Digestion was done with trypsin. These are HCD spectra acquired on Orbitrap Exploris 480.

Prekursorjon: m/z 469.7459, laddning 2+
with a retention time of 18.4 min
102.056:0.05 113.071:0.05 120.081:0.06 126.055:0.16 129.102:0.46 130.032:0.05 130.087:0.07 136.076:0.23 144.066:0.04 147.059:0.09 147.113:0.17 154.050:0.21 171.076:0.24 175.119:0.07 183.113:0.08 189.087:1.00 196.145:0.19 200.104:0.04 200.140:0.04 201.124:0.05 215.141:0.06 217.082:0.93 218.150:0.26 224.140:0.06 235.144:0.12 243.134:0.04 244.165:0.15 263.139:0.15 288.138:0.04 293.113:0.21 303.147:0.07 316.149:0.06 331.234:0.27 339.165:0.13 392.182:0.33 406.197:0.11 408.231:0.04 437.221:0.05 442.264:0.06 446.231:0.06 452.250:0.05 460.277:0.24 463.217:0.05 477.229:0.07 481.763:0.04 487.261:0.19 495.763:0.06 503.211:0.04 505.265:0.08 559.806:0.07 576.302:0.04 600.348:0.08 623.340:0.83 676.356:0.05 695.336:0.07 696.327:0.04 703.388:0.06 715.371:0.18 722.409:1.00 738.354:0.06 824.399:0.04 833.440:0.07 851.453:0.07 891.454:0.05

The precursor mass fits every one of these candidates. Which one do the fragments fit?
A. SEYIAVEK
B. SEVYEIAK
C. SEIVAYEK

The peptide is SEVYEIAK (B). Matched b and y ion counts: 4 for A, 9 for B and 4 for C.

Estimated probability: 99%
Identified fragments:
- 102.056: imm. E
- 129.102: y1-H2O
- 130.087: y1-NH3
- 136.076: imm. Y
- 147.113: y1
- 189.087: a2
- 200.140: y2-H2O
- 201.124: y2-NH3
- 215.141: int(EI-CO)
- 217.082: b2
- 218.150: y2
- 235.144: int(VY-CO)
- 243.134: int(EI)
- 263.139: int(VY)
- 293.113: int(YE)
- 316.149: b3
- 331.234: y3
- 392.182: int(EVY)
- 406.197: int(YEI)
- 442.264: y4-H2O
- 460.277: y4
- 505.265: int(VYEI)
- 623.340: y5
- 722.409: y6
- 833.440: y7-H2O
- 851.453: y7